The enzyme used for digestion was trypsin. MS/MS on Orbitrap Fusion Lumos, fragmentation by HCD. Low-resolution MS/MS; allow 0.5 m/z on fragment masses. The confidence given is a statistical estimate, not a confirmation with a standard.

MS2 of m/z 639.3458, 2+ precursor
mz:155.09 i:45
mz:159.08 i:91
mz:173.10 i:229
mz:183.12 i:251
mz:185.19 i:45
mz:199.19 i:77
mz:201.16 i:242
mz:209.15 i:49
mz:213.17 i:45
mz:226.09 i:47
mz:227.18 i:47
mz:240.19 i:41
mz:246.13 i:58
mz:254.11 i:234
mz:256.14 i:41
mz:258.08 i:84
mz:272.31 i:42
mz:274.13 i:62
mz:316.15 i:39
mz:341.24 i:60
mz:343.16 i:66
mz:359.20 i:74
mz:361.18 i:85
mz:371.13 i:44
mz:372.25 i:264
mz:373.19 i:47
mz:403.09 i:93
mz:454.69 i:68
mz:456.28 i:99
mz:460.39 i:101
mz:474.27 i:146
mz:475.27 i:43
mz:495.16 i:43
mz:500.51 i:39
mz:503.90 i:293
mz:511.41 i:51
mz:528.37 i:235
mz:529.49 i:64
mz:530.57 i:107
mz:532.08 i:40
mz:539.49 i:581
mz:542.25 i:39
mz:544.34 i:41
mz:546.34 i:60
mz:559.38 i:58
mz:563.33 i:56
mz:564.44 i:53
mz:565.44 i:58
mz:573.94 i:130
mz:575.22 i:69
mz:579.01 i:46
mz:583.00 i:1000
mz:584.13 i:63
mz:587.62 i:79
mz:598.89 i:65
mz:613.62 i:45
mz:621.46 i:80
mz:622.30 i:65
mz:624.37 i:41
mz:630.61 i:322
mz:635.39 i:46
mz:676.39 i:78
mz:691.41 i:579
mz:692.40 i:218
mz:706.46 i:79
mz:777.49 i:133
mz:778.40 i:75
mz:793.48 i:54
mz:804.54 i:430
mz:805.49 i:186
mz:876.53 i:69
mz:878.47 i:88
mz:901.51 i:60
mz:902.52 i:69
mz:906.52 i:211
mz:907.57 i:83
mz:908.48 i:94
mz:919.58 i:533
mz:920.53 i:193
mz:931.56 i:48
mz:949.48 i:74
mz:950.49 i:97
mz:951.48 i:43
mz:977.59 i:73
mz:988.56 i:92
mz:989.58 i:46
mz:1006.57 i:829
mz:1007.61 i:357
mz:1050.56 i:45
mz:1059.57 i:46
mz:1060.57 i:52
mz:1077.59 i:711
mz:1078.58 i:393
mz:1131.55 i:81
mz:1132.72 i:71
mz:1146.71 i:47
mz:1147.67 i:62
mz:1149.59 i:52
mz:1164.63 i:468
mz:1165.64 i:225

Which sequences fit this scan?
LSASDLYRPQK
Conf.: secure

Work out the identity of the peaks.
173.10 is a_2; 183.12 is b_2-H2O; 201.16 is b_2; 254.11 is b_3-H2O; 272.31 is b_3; 341.24 is b_4-H2O; 359.20 is b_4; 372.25 is y_3; 373.19 is y_3 isotope; 403.09 is y_6^2+; 456.28 is b_5-H2O; 460.39 is y_7^2+; 474.27 is b_5; 475.27 is b_5 isotope; 503.90 is y_8^2+; 511.41 is y_4-NH3; 528.37 is y_4; 529.49 is y_4 isotope; 530.57 is y_9-H2O^2+; 539.49 is y_9^2+; 559.38 is a_6; 573.94 is y_10-H2O^2+; 583.00 is y_10^2+; 630.61 is prec-H2O^2+; 691.41 is y_5; 692.40 is y_5 isotope; 804.54 is y_6; 805.49 is y_6 isotope; 878.47 is a_8; 901.51 is y_7-H2O; 902.52 is y_7-NH3; 906.52 is b_8; 907.57 is b_8 isotope; 919.58 is y_7; 920.53 is y_7 isotope; 988.56 is y_8-H2O; 1006.57 is y_8; 1007.61 is y_8 isotope; 1059.57 is y_9-H2O; 1060.57 is y_9-NH3; 1077.59 is y_9; 1078.58 is y_9 isotope; 1131.55 is b_10; 1132.72 is b_10 isotope; 1146.71 is y_10-H2O; 1147.67 is y_10-NH3; 1164.63 is y_10; 1165.64 is y_10 isotope

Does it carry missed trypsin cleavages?
There are none.

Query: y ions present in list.
y3, y4, y5, y6, y7, y8, y9 and y10.